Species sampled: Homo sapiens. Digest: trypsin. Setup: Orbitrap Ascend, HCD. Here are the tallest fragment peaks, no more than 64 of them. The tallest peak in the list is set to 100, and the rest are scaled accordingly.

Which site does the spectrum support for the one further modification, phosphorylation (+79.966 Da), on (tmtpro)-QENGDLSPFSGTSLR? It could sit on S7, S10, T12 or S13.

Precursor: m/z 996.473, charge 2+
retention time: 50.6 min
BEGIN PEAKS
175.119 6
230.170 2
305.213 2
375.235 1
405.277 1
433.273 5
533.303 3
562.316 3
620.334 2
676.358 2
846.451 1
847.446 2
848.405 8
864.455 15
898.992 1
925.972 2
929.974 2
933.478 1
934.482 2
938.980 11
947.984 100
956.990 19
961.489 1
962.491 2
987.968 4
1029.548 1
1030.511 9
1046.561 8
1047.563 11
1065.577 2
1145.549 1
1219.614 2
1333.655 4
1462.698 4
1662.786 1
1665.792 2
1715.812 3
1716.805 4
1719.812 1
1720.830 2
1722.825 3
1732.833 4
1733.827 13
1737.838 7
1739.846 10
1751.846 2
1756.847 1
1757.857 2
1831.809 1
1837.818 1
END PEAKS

The peptide is (tmtpro)-QENGDLS(ph)PFSGTSLR; the site is S7. For y6 at 620.334 and y8 at 864.455, S7 gives a match and placement on S10 gives none. The ions y5 at 533.303, y6 at 620.334 and y8 at 864.455 fit S7 and not T12. Modification at S7 explains y5 at 533.303, y6 at 620.334 and y8 at 864.455; modification at S13 does not.

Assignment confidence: high
Interpreted peaks: 175.119 y1; 375.235 y3; 533.303 y5; 620.334 y6; 864.455 y8; 433.273 b1; 562.316 b2; 676.358 b3; 848.405 b5; 961.489 b6; 846.451 y8-H2O; 933.478 y9-H3PO4; 1046.561 y10-H3PO4; 1030.511 b7-H3PO4; 405.277 a1; 305.213 whole tag; 962.491 b6 M+1